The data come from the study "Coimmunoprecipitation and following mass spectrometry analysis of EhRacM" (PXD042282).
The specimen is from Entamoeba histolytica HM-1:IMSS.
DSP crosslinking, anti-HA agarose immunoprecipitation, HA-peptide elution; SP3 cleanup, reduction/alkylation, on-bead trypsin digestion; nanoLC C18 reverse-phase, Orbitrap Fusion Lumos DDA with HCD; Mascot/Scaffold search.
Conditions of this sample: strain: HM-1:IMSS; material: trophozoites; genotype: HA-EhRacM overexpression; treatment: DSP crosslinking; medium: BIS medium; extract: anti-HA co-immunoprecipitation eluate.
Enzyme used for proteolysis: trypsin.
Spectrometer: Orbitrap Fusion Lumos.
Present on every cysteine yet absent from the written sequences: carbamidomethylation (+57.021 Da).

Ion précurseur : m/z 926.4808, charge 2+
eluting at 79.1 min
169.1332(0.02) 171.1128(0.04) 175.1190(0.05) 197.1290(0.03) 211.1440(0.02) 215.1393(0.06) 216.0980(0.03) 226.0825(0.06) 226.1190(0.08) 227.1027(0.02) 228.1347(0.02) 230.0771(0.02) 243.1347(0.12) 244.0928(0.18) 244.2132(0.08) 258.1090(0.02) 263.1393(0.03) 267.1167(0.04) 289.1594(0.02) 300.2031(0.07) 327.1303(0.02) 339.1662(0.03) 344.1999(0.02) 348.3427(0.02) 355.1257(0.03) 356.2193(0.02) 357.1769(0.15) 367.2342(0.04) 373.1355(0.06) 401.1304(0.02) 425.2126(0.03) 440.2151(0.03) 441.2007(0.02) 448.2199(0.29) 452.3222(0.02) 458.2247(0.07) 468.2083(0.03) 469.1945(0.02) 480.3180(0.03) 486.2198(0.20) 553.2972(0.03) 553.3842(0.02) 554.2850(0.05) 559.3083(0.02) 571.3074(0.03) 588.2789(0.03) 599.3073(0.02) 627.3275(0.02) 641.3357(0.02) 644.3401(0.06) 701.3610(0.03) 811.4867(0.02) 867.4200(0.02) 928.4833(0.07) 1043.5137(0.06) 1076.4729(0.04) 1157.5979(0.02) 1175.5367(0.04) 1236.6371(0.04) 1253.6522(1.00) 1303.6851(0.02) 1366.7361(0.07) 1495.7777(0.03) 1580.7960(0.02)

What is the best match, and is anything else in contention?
{"IENEIPIDNIIYSYR": "99%"}

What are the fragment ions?
| m/z | ion |
|---|---|
| 1253.65 | y10 |
| 486.22 | b4 |
| 244.09 | int(EN) |
| 357.18 | b3 |
| 243.13 | b2 |
| 458.22 | a4 |
| 928.48 | y7 |
| 1366.74 | y11 |
| 373.14 | int(ENE) |
| 215.14 | a2 |
| 226.08 | int(EN-H2O) |
| 1043.51 | y8 |
| 175.12 | y1 |
| 1236.64 | y10-NH3 |
| 216.10 | int(EN-CO) |
| 355.13 | int(ENE-H2O) |
| 588.28 | y4 |
| 468.21 | b4-H2O |
| 701.36 | y5 |
| 339.17 | b3-H2O |
| 1495.78 | y12 |
| 571.31 | a5 |
| 553.30 | int(PIDNI) |
| 440.22 | int(PIDN) |
| 425.21 | y3 |
| 230.08 | int(DN) |
| 627.33 | y10++ |
| 599.31 | b5 |
| 469.19 | b4-NH3 |
| 228.13 | int(NI) |
| 211.14 | int(IP) |

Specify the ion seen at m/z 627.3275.
The peak at m/z 627.3275 is the ion y10++, which here means the last 10 residues (PIDNIIYSYR), charge 2+.

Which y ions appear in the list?
y1, y3, y4, y5, y7, y8, y10, y11 and y12.

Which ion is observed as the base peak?
The ion y10 gives the peak at m/z 1253.6522; it corresponds to the last 10 residues (PIDNIIYSYR), charge 1+.